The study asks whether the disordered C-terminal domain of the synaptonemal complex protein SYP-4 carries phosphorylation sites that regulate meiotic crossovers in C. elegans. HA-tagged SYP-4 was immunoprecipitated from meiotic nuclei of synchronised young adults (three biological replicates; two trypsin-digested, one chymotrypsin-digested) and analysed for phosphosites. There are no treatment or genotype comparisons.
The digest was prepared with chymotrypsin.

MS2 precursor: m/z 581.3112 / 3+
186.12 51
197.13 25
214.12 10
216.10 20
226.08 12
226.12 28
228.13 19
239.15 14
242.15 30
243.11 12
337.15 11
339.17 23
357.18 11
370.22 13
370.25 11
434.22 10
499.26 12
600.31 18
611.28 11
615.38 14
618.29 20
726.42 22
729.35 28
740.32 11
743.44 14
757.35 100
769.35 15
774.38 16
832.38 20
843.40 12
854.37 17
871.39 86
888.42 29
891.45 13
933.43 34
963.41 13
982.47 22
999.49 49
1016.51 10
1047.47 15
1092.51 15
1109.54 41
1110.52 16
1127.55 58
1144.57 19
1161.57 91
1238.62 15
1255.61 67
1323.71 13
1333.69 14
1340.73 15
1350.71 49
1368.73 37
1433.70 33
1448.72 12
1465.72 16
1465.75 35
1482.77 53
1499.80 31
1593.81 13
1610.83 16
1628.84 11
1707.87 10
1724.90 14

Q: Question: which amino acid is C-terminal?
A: That is leucine or isoleucine (L/I).

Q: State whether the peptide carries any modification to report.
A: No, nothing to report.

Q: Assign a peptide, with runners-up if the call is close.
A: NVREEENKQKLNQL [99%]

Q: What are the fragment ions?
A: 186.12 (a2) | 214.12 (b2) | 228.13 (int(LN)) | 242.15 (y2-H2O) | 243.11 (int(NQ)) | 357.18 (y3-NH3) | 370.22 (b3) | 370.25 (int(QKL)) | 499.26 (b4) | 611.28 (b5-NH3) | 615.38 (y5) | 726.42 (y6-NH3) | 729.35 (a6) | 740.32 (b6-NH3) | 743.44 (y6) | 757.35 (b6) | 843.40 (a7) | 854.37 (b7-NH3) | 871.39 (b7) | 982.47 (b8-NH3) | 999.49 (b8) | 1109.54 (b9-H2O) | 1110.52 (b9-NH3) | 1127.55 (b9) | 1238.62 (b10-NH3) | 1340.73 (a11) | 1350.71 (b11-H2O) | 1368.73 (b11) | 1465.75 (b12-NH3) | 1482.77 (b12) | 1593.81 (b13-NH3) | 1610.83 (b13)

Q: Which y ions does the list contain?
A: y5 and y6.

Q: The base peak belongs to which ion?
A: You are looking at b6 at m/z 757.35, which corresponds to the first 6 residues (NVREEE), charge 1+.

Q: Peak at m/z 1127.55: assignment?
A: mz=1127.55; ion=b9; description=the first 9 residues (NVREEENKQ), charge 1+

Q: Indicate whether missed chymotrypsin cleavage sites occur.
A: 1 found, after L11.